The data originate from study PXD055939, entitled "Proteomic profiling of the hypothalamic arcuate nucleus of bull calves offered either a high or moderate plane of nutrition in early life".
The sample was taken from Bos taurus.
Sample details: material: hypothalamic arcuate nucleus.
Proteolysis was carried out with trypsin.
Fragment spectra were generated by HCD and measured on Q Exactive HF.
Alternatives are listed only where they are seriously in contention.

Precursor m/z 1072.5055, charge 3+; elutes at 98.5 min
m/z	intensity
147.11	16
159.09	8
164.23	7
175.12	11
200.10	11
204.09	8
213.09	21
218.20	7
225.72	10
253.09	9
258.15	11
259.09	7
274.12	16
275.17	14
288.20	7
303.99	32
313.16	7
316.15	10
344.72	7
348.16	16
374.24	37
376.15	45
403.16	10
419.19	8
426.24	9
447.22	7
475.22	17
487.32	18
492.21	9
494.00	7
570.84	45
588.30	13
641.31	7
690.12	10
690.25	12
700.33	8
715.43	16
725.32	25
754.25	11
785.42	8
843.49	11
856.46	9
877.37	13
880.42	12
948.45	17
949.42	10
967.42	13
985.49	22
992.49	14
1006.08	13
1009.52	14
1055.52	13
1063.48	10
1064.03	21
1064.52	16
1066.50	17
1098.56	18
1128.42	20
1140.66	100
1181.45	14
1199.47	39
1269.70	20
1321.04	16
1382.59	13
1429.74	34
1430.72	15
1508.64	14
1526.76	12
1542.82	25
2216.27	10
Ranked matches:
1. FM[Oxidation]NC[Carbamidomethyl]GQTC[Carbamidomethyl]IAPDYVLC[Carbamidomethyl]EPSLQDLIVQK (near certain)
Modifications: oxidation on M2, carbamidomethylation on C4, carbamidomethylation on C8 and carbamidomethylation on C16
Calculated monoisotopic mass: 3214.4807 Da
Precursor error: +4.3 ppm
Share of listed intensity explained: 48%
Backbone bonds with an ion: 13 of 26
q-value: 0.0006
Organism: Bos taurus
Order not shown by the fragments: F1-Q6, T7-I9, P11-V14, P18-L20, D22-L23
Labelled peaks: y1 147.11, y2-NH3 258.15, y2 275.17, y3 374.24, PDY internal 376.15, LC[Carbamidomethyl]E internal 403.16, PSLQ internal 426.24, PDYV internal 475.22, y4 487.32, y10²⁺ 570.84, PDYVL internal 588.30, y6 715.43, b6 754.25, y7 843.49, precursor-H2O³⁺ 1066.50, b9 1128.42, y10 1140.66, b10-H2O 1181.45, b10 1199.47, y11 1269.70, y12 1429.74, y13 1542.82